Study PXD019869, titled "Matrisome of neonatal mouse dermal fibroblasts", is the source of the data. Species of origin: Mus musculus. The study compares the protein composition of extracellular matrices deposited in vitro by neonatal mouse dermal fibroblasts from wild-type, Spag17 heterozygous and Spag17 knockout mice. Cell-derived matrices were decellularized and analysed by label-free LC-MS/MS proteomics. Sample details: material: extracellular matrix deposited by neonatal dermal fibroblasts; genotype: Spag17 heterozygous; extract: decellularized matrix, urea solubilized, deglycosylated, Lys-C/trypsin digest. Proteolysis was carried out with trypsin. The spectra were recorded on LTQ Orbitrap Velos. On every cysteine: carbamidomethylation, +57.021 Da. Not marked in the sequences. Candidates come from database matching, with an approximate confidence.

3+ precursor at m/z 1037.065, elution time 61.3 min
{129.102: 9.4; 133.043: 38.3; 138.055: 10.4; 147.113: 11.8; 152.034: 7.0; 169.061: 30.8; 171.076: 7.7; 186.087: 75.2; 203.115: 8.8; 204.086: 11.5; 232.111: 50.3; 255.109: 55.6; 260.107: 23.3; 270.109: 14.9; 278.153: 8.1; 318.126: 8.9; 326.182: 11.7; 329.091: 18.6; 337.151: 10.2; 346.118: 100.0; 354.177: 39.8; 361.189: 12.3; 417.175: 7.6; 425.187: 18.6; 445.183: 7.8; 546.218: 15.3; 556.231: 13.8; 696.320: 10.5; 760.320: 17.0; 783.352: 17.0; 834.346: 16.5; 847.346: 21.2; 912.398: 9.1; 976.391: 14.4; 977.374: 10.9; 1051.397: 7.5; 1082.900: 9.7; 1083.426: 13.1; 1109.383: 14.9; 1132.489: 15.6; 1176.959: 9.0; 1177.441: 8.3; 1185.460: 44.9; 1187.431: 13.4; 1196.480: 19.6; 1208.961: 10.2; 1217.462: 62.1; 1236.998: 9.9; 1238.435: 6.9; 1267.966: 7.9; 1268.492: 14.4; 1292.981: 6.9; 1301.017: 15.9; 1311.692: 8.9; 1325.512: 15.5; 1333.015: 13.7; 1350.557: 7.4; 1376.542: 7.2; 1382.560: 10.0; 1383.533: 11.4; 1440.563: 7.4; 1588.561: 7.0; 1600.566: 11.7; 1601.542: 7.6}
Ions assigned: none made
Sequence: unassigned